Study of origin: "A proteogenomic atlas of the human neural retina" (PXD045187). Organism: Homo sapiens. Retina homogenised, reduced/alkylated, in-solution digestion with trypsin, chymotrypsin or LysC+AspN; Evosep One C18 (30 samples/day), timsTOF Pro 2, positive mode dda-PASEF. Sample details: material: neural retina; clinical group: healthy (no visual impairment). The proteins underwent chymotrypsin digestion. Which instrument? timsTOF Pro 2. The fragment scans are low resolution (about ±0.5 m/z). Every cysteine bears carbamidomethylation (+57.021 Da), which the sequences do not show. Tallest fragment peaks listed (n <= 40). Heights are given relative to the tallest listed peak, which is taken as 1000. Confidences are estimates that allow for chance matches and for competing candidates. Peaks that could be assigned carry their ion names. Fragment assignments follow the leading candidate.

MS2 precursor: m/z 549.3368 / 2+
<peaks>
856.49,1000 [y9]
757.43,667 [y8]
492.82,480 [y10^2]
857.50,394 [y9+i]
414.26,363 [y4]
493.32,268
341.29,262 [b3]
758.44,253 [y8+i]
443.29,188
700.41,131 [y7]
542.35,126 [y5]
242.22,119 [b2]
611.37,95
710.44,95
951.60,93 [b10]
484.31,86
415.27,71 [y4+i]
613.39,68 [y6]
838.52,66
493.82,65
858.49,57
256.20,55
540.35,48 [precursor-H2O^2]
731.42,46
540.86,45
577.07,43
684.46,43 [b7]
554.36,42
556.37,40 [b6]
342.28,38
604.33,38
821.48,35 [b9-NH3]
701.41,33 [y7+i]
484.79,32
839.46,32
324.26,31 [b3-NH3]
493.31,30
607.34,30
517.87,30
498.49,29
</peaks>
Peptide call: LKVGSAKPGLQ [99%]
Molecular formula: C49H88N14O14 | Monoisotopic mass: 1096.6604 Da | Share of listed intensity explained: 75% | Backbone bonds with an ion: 8 of 10 | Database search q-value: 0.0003 | From protein: Carbonic anhydrase 2 (CA2, P00918) | Protein's organism: Homo sapiens | Peptide ends: one end was not made by the enzyme